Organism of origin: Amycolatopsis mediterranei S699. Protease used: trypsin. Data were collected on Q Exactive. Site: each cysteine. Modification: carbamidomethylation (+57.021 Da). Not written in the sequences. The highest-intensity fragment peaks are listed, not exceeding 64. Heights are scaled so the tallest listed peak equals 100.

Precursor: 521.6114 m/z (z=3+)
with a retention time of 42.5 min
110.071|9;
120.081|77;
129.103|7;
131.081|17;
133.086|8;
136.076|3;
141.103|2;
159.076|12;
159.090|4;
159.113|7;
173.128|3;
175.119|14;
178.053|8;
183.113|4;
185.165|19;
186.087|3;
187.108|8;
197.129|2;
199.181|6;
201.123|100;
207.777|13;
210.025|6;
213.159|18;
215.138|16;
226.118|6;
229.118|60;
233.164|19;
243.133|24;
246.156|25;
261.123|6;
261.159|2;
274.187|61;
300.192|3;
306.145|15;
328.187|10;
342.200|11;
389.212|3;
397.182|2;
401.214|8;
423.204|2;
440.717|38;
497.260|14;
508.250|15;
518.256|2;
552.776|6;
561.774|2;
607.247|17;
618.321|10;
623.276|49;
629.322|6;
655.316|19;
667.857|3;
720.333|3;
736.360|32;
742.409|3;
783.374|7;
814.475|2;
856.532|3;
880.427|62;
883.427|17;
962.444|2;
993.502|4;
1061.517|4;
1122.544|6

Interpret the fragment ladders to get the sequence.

Precursor record: m/z 521.6114 | charge 3+ | neutral mass 1561.812 Da.

y series, reading in from the C-terminus, initial value water plus a proton (19.018):
y1 175.119: +156.101 = R
y2 274.187: +99.068 = V
y3 389.212: +115.025 = D
y4 518.256: +129.044 = E
y5 655.316: +137.060 = H
y6 783.374: +128.058 = Q
y7 880.427: +97.053 = P
y8 993.502: +113.075 = L/I
y9 1122.544: +129.042 = E
MH+ minus the last y ion: 440.28 = a gap that this step does not resolve

b-ion series, N-terminus onward, starting at 1.007 (a proton):
b2 229.118: +228.111 = a gap that may be D + L/I, or E + V, or M + P (this step gives no order)
b3 328.187: +99.069 = V

Joining the ladders at b 328.187 and y 1122.544: 113.10 = L/I

From these steps alone: [228.111 Da]VLELPQHEDVR. L is written for L/I.

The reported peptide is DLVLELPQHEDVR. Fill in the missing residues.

DL accounts for the 228.111 gap (calc. 228.111).
Calculated mass 1561.810 Da; observed 1561.812 Da.

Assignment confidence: 99%
Labelled peaks:
- 175.119: y1 +R
- 274.187: y2 +V
- 389.212: y3 +D
- 518.256: y4 +E
- 655.316: y5 +H
- 783.374: y6 +Q
- 880.427: y7 +P
- 440.717: y7++
- 993.502: y8 +L
- 497.260: y8++
- 1122.544: y9 +E
- 561.774: y9++
- 618.321: y10++ +L
- 667.857: y11++ +V
- 229.118: b2 +DL
- 328.187: b3 +V
- 552.776: y9-H2O++
- 201.123: a2
- 300.192: a3
- 185.165: internal LV-CO
- 213.159: internal LV
- 215.138: internal LE-CO
- 226.118: internal PQ
- 243.133: internal LE
- 342.200: internal VLE
- 607.247: internal PQHED
- 110.071: immonium H
Further peaks fit a co-eluting peptide: SAFIDFDAR/2 at m/z 521.25, with b2 159.076, y2 246.156, b3 306.145, y4 508.250, y5 623.276, y6 736.360, y7 883.427